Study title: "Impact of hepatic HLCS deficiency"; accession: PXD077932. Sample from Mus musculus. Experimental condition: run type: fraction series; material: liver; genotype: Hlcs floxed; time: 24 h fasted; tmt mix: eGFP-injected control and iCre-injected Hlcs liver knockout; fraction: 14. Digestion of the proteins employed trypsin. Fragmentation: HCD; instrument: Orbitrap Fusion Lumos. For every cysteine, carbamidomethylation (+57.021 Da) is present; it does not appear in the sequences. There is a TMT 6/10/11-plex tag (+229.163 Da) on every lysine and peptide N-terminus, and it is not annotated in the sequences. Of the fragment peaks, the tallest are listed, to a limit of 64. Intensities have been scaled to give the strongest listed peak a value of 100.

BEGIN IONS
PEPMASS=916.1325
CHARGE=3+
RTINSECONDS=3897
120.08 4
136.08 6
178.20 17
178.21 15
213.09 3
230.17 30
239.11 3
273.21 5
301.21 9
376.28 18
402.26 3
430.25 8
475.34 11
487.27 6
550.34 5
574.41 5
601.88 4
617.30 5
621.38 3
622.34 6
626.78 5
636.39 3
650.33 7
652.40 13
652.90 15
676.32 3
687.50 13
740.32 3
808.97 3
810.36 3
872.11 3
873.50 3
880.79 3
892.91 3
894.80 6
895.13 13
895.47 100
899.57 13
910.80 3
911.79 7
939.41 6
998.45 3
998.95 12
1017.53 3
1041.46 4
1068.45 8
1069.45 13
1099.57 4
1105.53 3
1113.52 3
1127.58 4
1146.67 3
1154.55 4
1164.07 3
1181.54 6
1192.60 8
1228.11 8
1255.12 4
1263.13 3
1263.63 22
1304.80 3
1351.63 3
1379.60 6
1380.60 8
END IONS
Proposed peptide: AEGYCEELM(ox)DTFRPDIVVK, 99%
Chemical formula: C115[13C]8H194N26[15N]2O38S2
Monoisotopic mass: 2745.3759 Da
Cleavages seen: 15 of 18
Protein match: F-box only protein 6 (Fbxo6, Q9QZN4)
Residues: 141-159
Taxon: Mus musculus
Order not shown by the fragments: M9-D10, F12-R13, P14-D15
Fragment annotation:
120.08: imm F
136.08: imm Y
230.17: cleaved tag
273.21: a(1)+
301.21: b(1)+
376.28: y(1)+
402.26: a(2)+
430.25: b(2)+
475.34: y(2)+
487.27: b(3)+
574.41: y(3)+
601.88: y(8)++
622.34: a(4)+
650.33: b(4)+
652.40: y(9)++
652.90: y(9)++ M+1
687.50: y(4)+
810.36: b(5)+
894.80: prec-CH4SO+++
895.13: prec-CH4SO+++ M+1
899.57: y(6)+
939.41: b(6)+
1068.45: b(7)+
1181.54: b(8)+
1379.60: b(10)-CH4SO+
1380.60: b(10)-CH4SO+ M+1